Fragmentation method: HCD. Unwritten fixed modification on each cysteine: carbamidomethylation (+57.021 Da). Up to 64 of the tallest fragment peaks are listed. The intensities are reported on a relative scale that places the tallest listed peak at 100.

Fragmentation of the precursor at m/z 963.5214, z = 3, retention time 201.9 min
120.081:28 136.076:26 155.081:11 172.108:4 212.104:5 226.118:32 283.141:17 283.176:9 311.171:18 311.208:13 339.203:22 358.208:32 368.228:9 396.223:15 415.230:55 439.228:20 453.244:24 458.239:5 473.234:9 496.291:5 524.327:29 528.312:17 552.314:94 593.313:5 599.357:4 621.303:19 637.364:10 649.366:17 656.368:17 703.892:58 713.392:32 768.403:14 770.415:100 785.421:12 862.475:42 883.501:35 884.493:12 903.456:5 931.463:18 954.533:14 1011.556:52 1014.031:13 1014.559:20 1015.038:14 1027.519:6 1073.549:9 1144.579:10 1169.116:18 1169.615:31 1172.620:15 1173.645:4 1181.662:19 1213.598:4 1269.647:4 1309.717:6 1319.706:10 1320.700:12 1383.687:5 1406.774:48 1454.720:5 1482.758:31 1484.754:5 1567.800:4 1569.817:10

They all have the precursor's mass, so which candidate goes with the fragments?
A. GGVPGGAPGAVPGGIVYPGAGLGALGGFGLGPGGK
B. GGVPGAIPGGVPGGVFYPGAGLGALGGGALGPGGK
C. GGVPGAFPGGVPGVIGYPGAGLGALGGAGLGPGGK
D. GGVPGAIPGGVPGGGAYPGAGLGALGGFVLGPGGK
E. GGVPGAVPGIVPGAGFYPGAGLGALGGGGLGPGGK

B, that is, GGVPGAIPGGVPGGVFYPGAGLGALGGGALGPGGK. b and y ions with a match: 5 for A, 25 for B, 19 for C, 10 for D and 5 for E.

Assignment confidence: confident, 98%
Identified fragments: y10 at 770.415 | b7 at 552.314 | y18++ at 703.892 | y5 at 415.230 | y13 at 1011.556 | y18 at 1406.774 | b11 at 862.475 | y11 at 883.501 | int(PGA) at 226.118 | y4 at 358.208 | y9 at 713.392 | y28++ iso1 at 1169.615 | b17 at 1482.758 | imm. F at 120.081 | imm. Y at 136.076 | int(PGAGLG) at 453.244 | int(PGAI) at 339.203 | b6 at 439.228 | int(PGGVFY) at 621.303 | y15 at 1181.662 | y28++ at 1169.116 | b4 at 311.171 | y8 at 656.368 | int(PGAG) at 283.141 | y6 at 528.312 | b8 at 649.366 | int(PGAGL) at 396.223 | y12 at 954.533 | y24++ at 1014.031 | y19++ at 785.421 | b16 iso1 at 1320.700 | int(PG) at 155.081 | b16 at 1319.706 | y19 at 1569.817 | a4 at 283.176 | y17 at 1309.717 | int(PGGVF) at 458.239 | int(PGG) at 212.104 | y7 at 599.357